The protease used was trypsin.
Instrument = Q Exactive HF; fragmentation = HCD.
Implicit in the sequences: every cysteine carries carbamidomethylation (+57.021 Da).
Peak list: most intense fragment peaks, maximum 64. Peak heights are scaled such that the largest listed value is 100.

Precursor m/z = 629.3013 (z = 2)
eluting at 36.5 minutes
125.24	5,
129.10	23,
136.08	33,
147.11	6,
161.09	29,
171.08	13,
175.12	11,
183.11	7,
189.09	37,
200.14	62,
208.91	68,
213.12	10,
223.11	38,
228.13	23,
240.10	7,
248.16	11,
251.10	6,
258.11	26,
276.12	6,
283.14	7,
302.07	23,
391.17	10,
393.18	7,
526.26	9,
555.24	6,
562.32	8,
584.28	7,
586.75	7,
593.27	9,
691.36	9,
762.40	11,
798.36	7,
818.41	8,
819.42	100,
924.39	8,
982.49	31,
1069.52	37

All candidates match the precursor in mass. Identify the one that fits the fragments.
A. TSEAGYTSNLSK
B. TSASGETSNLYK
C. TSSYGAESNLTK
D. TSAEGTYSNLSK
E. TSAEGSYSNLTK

C - TSSYGAESNLTK.

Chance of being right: 0.99
Fragment matches:
129.10  y1-H2O
136.08  imm Y
147.11  y1
161.09  a2
171.08  b2-H2O
189.09  b2
200.14  NL-CO internal
223.11  SY-CO internal
228.13  NL internal
248.16  y2
251.10  SY internal
258.11  b3-H2O
276.12  b3
526.26  y10-H2O 2+
562.32  y5
691.36  y6
762.40  y7
819.42  y8
982.49  y9
1069.52  y10